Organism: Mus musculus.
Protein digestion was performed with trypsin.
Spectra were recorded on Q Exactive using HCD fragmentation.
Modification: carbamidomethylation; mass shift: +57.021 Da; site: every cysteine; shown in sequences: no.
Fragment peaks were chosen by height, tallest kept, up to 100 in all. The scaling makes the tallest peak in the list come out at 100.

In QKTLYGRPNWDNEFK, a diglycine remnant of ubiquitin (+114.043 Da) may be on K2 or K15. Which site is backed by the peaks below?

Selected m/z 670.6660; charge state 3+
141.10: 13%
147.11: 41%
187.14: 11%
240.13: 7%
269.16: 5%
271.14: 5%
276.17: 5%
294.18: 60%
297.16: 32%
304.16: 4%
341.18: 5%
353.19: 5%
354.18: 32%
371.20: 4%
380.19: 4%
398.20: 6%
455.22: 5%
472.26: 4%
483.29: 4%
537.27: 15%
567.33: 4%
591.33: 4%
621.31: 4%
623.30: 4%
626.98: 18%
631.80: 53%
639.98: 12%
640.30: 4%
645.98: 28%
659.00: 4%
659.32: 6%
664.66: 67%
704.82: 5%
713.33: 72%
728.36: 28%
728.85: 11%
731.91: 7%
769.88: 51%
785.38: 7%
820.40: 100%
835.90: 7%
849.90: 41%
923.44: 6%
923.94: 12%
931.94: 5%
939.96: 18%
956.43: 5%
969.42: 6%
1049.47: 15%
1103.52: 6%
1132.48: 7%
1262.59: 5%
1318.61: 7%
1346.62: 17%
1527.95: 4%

With the modification at K2, the peptide reads QK[+114.0429]TLYGRPNWDNEFK. K2 accounts for y2 at 294.18, y11^2+ at 713.33 and y13^2+ at 820.40, which K15 cannot do.

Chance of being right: 0.99
Marked peaks: 147.11 y1, 276.17 y2-18, 294.18 y2, 353.19 b2-18, 354.18 b2-17, 371.20 b2, 455.22 b3-17, 472.26 b7-18^2+, 537.27 y4, 567.33 b4-18, 631.80 y10^2+, 664.66 p-18^3+, 704.82 y11-17^2+, 713.33 y11^2+, 728.36 b11-18^2+, 728.85 b11-17^2+, 769.88 y12^2+, 785.38 b12-18^2+, 820.40 y13^2+, 849.90 b13-18^2+, 923.44 b14-18^2+, 923.94 b14-17^2+, 1049.47 y8, 1262.59 y10